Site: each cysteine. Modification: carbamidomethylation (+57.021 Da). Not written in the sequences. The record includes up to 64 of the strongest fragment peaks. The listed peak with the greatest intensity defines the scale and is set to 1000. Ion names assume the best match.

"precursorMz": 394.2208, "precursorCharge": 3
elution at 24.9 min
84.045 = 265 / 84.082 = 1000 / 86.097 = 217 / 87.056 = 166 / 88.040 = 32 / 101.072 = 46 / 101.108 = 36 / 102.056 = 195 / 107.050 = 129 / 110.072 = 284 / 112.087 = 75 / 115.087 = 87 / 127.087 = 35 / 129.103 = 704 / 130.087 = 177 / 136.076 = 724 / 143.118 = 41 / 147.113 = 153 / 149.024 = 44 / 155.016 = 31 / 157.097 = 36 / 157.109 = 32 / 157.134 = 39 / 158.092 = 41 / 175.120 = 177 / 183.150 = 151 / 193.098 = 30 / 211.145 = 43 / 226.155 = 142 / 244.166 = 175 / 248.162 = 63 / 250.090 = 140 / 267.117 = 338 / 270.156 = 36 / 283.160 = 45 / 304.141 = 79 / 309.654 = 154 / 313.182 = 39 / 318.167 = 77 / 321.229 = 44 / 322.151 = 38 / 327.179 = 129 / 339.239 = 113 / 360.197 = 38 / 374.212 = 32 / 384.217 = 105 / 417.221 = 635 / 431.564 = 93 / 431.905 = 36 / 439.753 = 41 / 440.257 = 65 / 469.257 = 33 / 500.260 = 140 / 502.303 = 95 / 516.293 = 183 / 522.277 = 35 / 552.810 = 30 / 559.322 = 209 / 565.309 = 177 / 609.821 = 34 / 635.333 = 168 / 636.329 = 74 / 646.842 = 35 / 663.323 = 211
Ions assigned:
84.082 imm K-NH3
136.076 imm Y
129.103 y1-H2O
110.072 imm H
86.097 imm L/I
130.087 y1-NH3
565.309 y5
244.166 y2
87.056 imm N
147.113 y1
226.155 b2
339.239 b3
502.303 b4
304.141 internal PSH-H2O
283.160 y5^2+
321.229 b3-H2O
322.151 internal PSH
101.108 a1
First choice: KPIYNPSHPK
ID confidence: 99%
Modified residues: none; Intensity explained: 48%; Bonds covered: 6 of 9; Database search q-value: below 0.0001; Protein match: Ectonucleotide pyrophosphatase/phosphodiesterase family member 1 (Enpp1, P06802); Location: 579-588; Organism: Mus musculus; Measured neutral mass: 1179.641 Da; Residues the ladder does not order: K1-P2, P6-H8

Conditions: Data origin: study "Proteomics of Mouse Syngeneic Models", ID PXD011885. The sample analysed here came from Mus musculus. Peptides were generated by digestion with trypsin. Acquisition details: instrument Q Exactive, fragmentation HCD.